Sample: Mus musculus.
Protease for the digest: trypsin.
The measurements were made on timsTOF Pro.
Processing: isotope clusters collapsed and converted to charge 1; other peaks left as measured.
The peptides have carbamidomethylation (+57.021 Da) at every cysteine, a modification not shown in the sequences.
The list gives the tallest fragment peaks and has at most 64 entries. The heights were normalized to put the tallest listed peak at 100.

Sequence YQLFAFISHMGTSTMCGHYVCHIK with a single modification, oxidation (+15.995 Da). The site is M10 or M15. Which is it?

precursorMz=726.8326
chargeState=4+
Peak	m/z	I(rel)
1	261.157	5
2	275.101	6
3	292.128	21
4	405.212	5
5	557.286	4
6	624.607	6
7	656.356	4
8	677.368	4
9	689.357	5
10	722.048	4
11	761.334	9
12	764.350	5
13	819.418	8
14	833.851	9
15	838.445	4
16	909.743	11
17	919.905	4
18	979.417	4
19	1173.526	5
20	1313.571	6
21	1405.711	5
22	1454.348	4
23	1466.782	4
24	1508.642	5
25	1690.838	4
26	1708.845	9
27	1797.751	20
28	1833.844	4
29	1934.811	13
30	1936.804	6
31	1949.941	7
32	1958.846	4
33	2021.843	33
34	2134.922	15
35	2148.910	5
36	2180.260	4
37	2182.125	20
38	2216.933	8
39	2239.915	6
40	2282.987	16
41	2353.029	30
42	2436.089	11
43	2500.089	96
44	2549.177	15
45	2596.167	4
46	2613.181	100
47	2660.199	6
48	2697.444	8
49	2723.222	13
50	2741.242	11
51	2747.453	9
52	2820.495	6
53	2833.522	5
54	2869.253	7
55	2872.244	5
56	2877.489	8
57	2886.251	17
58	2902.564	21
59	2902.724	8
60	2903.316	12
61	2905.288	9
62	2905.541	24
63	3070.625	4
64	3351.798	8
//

ion(s): y14^2+ at 833.851 and y12 at 1508.642 | fits: M15 | does not fit: M10. Assigned site M15: YQLFAFISHMGTSTM[+15.9949]CGHYVCHIK.

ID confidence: very strong
Fragment assignments: 557.286 y4; 656.356 y5 +V; 819.418 y6 +Y; 1173.526 y9 +CGH; 1508.642 y12 +STM[+15.9949]; 833.851 y14^2+ +GT; 1797.751 y15 +M; 1934.811 y16 +H; 2021.843 y17 +S; 2134.922 y18 +I; 761.334 y19^3+ +F; 2353.029 y20 +A; 2500.089 y21 +F; 2613.181 y22 +L; 2741.242 y23 +Q; 292.128 b2 +YQ; 405.212 b3 +L; 2436.089 y21-64; 2549.177 y22-64; 2596.167 y22-17; 2723.222 y23-18; 275.101 b2-17; 261.157 int(LF)